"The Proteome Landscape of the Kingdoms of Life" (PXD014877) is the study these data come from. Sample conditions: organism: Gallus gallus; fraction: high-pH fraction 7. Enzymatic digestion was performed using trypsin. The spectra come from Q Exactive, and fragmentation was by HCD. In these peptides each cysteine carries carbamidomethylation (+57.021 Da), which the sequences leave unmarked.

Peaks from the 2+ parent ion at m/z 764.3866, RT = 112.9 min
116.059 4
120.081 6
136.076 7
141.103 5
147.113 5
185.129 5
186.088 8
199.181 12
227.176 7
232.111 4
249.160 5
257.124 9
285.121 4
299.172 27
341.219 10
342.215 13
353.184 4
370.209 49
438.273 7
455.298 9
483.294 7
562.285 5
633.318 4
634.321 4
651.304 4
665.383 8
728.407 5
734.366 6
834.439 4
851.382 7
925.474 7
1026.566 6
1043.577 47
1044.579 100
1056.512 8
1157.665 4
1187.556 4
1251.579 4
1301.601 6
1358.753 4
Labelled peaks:
  147.113 y1 +K
  925.474 y8
  1056.512 y9 +M
  1187.556 y10 +M
  1301.601 y11 +N
  651.304 y11++
  227.176 b2 +IL
  341.219 b3 +N
  199.181 a2
Top hit: ILNMMDVDHQIAK [0.85]
PTMs: none
Bond coverage: 5 of 12
Neutral mass: 1526.759 Da
Order not shown by the fragments: D6-A12